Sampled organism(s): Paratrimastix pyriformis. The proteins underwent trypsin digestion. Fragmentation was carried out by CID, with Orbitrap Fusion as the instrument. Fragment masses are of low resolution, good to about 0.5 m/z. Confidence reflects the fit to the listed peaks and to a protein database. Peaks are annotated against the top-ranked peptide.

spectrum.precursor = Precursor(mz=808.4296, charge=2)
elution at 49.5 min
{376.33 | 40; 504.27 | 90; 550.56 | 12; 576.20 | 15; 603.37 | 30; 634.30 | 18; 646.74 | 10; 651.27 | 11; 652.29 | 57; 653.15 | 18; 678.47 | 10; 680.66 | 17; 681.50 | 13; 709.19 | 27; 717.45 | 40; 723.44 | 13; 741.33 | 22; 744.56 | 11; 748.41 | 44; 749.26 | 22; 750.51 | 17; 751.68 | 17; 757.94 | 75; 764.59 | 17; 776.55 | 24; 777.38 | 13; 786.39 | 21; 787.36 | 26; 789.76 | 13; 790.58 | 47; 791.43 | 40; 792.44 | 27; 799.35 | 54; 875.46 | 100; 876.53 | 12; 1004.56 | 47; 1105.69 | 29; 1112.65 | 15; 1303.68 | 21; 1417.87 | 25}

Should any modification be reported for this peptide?
Yes, the peptide is modified: a TMT 6/10/11-plex tag on K14.

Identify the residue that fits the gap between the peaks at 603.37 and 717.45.
For a gap of 114.08, the match is asparagine (N), with residue mass 114.04.

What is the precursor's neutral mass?
Multiplying (m/z − 1.00728) by 2 gives a neutral mass of 1614.845 Da.

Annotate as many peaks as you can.
376.33,y1 +K[TMT6plex]
504.27,y2 +Q
603.37,y3 +V
717.45,y4 +N
875.46,y6 +AS
1004.56,y7 +E
1105.69,y8 +T
1303.68,y10 +PT
652.29,y10++
1417.87,y12 +GG
757.94,y13++ +P
741.33,b8
1112.65,b12
786.39,y5-H2O
787.36,y5-NH3
799.35,parent-H2O++
876.53,y6 isotope

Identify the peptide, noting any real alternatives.
TPGGPTTEASNVQK[TMT6plex] - 0.99

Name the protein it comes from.
Phosphate transport (Pho88) (PAPYR_6859, A0ABQ8UEA4), residues 899 to 912.

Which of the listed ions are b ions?
b8 and b12.

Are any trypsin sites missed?
There are none.

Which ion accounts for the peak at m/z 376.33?
m/z 376.33 is y1: the last residue (K), charge 1+.